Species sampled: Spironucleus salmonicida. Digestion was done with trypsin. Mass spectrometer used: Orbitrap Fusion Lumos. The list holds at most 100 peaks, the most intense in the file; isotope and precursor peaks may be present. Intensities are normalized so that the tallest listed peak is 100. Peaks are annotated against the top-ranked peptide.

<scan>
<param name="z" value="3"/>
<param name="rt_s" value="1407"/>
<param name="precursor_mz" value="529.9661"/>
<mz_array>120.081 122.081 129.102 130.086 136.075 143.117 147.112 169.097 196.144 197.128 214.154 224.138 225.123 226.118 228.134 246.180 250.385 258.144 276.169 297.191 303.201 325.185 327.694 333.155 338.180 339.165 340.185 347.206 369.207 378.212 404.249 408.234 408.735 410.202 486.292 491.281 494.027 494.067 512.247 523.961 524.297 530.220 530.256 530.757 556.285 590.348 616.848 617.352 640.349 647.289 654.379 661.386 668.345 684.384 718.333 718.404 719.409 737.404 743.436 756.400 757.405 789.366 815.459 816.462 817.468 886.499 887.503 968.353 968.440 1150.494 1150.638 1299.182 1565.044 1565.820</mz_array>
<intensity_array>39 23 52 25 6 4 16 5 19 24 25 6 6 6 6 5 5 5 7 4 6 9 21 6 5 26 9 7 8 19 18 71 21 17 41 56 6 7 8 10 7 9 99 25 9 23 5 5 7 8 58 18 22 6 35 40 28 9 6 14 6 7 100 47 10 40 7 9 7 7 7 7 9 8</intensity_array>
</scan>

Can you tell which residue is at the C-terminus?
Lysine, K.

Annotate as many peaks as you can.
120.081 = imm F, 129.102 = y1-H2O, 130.086 = y1-NH3, 147.112 = y1, 169.097 = internal AP, 214.154 = a2, 224.138 = b2-H2O, 225.123 = b2-NH3, 226.118 = internal APG, 228.134 = internal LN, 246.180 = y2, 258.144 = internal AVS, 276.169 = internal FK, 297.191 = internal KAP, 303.201 = y3, 325.185 = internal PGAV, 333.155 = internal NAF, 338.180 = b3-H2O, 339.165 = b3-NH3, 347.206 = internal AFK, 378.212 = b7-H2O++, 404.249 = y4, 408.234 = y9++, 408.735 = y9++ iso1, 410.202 = b4-NH3, 491.281 = y5, 523.961 = p-H2O+++, 524.297 = p-H2O+++ iso1, 556.285 = b5-H2O, 590.348 = y6, 616.848 = y13++, 617.352 = y13++ iso1, 661.386 = y7, 684.384 = b6-H2O, 718.404 = y8, 719.409 = y8 iso1, 756.400 = b7-NH3, 757.405 = b7-NH3 iso1, 815.459 = y9, 816.462 = y9 iso1, 817.468 = y9 iso2, 886.499 = y10, 887.503 = y10 iso1

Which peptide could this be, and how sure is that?
QLNAFKAPGAVSTGVK
Match confidence: very strong, 99%

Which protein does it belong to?
Uncharacterized protein (SS50377_22190, A0A9P8LYI7), residues 486 to 501; number of other genes with the same peptide: 1.

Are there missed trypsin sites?
Count: 1. Location: after K6.

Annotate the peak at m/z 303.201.
Peak m/z 303.201 -> y3: the last 3 residues (GVK), charge 1+.

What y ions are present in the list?
y1, y2, y3, y4, y5, y6, y7, y8, y9, y10 and y13.